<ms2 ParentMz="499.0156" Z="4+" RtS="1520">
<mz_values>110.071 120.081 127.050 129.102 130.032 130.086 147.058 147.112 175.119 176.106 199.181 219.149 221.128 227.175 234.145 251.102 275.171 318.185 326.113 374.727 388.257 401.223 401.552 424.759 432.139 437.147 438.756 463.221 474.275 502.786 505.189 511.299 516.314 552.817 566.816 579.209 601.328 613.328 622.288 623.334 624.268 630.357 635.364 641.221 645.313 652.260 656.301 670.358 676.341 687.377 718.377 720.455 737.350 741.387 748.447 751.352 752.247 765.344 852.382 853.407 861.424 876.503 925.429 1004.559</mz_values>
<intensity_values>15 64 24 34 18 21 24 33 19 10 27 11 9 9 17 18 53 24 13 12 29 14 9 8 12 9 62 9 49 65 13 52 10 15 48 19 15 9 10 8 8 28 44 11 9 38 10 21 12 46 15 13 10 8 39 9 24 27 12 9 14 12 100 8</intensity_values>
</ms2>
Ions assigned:
imm H	110.071
y1-H2O	129.102
y1-NH3	130.086
y1	147.112
y3	275.171
b5(2+)	318.185
b6(2+)	374.727
y4	388.257
b7(2+)	438.756
b8(2+)	474.275
b9(2+)	502.786
y5	516.314
b10(2+)	566.816
y6-NH3	613.328
y6	630.357
b5	635.364
y7-NH3	670.358
y7	687.377
a6	720.455
b6	748.447
y8	861.424
b7	876.503
b9	1004.559
Possible sequences:
1. REIVHIQAGQC[Propionamide]GNQIGAK (uncertain)
2. REIVHLQAGQC[Propionamide]GNQIGAK (uncertain)
The sequence fits with Ile and with Leu.
Measured neutral mass: 1992.033 Da

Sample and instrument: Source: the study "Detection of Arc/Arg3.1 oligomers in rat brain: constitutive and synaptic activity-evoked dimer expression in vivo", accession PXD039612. Sample species: Rattus norvegicus. DSG-crosslinked tissue lysates immunoprecipitated (anti-Arc antibody or nanobody), SDS-PAGE, Coomassie-stained bands excised, in-gel trypsin digest; nanoLC C18 with Exploris 480, FAIMS (CV -45/-65 V), DDA. Proteins were digested with trypsin. The measurements used Orbitrap Exploris 480 as the mass spectrometer and HCD for fragmentation.